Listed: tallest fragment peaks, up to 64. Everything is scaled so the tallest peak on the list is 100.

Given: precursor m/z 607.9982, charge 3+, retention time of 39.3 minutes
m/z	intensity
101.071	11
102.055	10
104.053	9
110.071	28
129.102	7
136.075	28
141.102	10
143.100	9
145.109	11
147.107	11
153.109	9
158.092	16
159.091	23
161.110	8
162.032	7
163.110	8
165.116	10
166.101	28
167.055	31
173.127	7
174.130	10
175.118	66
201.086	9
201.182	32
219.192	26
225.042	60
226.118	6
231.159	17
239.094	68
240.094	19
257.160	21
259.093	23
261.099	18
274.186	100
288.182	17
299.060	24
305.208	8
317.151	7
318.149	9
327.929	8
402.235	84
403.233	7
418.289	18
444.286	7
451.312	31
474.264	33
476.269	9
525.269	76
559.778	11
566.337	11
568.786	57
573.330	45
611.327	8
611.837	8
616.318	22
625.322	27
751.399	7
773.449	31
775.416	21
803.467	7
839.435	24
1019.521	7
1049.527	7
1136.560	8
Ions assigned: {"274.186": "y_2", "402.235": "b_4^2", "175.118": "y_1", "568.786": "b_7^2", "573.330": "y_5", "474.264": "y_4", "625.322": "b_8^2", "616.318": "b_8-18^2", "257.160": "y_2-17", "231.159": "b_1^2", "288.182": "b_2^2", "158.092": "y_1-17", "559.778": "b_7-18^2", "102.055": "imm(E)", "104.053": "imm(M)", "1136.560": "b_7", "403.233": "y_3", "803.467": "b_4", "1019.521": "y_9"}
Putative peptide: [iTRAQ8plex]-RNLDM[Oxidation]DAIVAEVR
Confidence in the match: near certain, 99%
PTMs: an iTRAQ 8-plex tag on the N-terminus and oxidation on M5; Molecular formula: C69[13C]7H132N23[15N]O25S; Theoretical neutral mass: 1820.9721 Da; Precursor error: +0.3 ppm; Explained intensity: 40%; Bond coverage: 9 of 12; Neutral mass: 1820.973 Da; Peptide ends: one end was not made by the enzyme

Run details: Material from Ctenopharyngodon idella was analysed. Protein digestion was performed with trypsin. The data come from Q Exactive.